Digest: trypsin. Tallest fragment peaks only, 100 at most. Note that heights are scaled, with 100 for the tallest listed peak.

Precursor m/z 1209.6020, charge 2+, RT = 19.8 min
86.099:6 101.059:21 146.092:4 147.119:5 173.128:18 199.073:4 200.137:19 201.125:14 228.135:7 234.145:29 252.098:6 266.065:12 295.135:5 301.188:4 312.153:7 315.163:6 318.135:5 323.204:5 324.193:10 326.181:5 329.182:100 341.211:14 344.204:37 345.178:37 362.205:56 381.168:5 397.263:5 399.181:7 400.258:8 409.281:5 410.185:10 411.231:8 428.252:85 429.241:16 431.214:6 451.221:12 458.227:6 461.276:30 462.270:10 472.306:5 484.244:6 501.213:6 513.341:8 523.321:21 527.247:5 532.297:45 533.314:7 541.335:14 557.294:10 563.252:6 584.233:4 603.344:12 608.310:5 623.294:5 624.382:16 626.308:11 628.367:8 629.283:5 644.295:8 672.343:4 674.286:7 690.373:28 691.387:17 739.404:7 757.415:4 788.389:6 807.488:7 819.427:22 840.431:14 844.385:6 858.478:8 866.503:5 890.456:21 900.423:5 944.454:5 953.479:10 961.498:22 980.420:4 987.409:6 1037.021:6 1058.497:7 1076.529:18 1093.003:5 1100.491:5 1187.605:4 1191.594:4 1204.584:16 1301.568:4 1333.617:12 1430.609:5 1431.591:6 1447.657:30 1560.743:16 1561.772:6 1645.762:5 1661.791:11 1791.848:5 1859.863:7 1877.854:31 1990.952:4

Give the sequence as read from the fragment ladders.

The precursor's neutral mass is 2417.189 Da, given m/z 1209.6020 and charge 2+.

y series from the C-terminal end, starting value H2O + H+ (19.018):
y2 234.145: +215.127 = a gap that fits K + S (order open)
y3 362.205: +128.060 = Q
y4 461.276: +99.071 = V
y5 532.297: +71.021 = A
y6 603.344: +71.047 = A
y7 690.373: +87.029 = S
y8 819.427: +129.054 = E
y9 890.456: +71.029 = A
y10 961.498: +71.042 = A
y11 1076.529: +115.031 = D
y12 1204.584: +128.055 = Q
y13 1333.617: +129.033 = E
y14 1447.657: +114.040 = N
y15 1560.743: +113.086 = L/I
y16 1661.791: +101.048 = T
y18 1877.854: +216.063 = a gap that fits D + T, or E + S (order open)
y19 1990.952: +113.098 = L/I
Last y -> MH+ (whole peptide): 427.24 = a stretch that the mass alone does not identify

b series, read from the N-terminus, beginning at a proton (1.007):
b2 201.125: +200.118 = a gap that fits L/I + S, or T + V (order open)
b3 329.182: +128.057 = Q
b4 428.252: +99.070 = V
b5 541.335: +113.083 = L/I
b6 628.367: +87.032 = S
b7 757.415: +129.048 = E
b8 858.478: +101.063 = T

These steps get as far as [gap 200.118]QVLSETLNEQDAAESAAVQ[gap 215.127], leaving the gaps open. L stands for leucine or isoleucine, which have the same mass.

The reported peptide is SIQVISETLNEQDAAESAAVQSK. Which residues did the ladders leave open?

200.118 = SI (calculated 200.116)
215.127 = SK (calculated 215.127)
Total: 2417.192 Da calculated, 2417.189 Da from the precursor.

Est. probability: 99%
Peak assignments:
m/z 86.10: Imm-L/I
m/z 173.13: a2
m/z 200.14: int QV-CO
m/z 201.13: b2
m/z 228.14: int QV
m/z 234.15: y2
m/z 301.19: a3
m/z 312.15: b3-NH3
m/z 315.16: int VQS
m/z 318.14: int SET
m/z 329.18: b3
m/z 344.20: y3-H2O
m/z 345.18: y3-NH3
m/z 362.21: y3
m/z 400.26: a4
m/z 411.23: b4-NH3
m/z 428.25: b4
m/z 429.24: int VISE
m/z 431.21: int ISET
m/z 458.23: int ETLN
m/z 461.28: y4
m/z 513.34: a5
m/z 523.32: b5-H2O
m/z 532.30: y5
m/z 541.34: b5
m/z 603.34: y6
m/z 628.37: b6
m/z 690.37: y7
m/z 691.39: y7 isotope
m/z 739.40: b7-H2O
m/z 757.42: b7
m/z 819.43: y8
m/z 840.43: b8-H2O
m/z 858.48: b8
m/z 890.46: y9
m/z 944.45: y10-NH3
m/z 961.50: y10
m/z 1037.02: y20-NH3 2+
m/z 1058.50: y11-H2O
m/z 1076.53: y11
m/z 1204.58: y12
m/z 1333.62: y13
m/z 1430.61: y14-NH3
m/z 1431.59: y14-NH3 isotope
m/z 1447.66: y14
m/z 1560.74: y15
m/z 1561.77: y15 isotope
m/z 1661.79: y16
m/z 1859.86: y18-H2O
m/z 1877.85: y18
m/z 1990.95: y19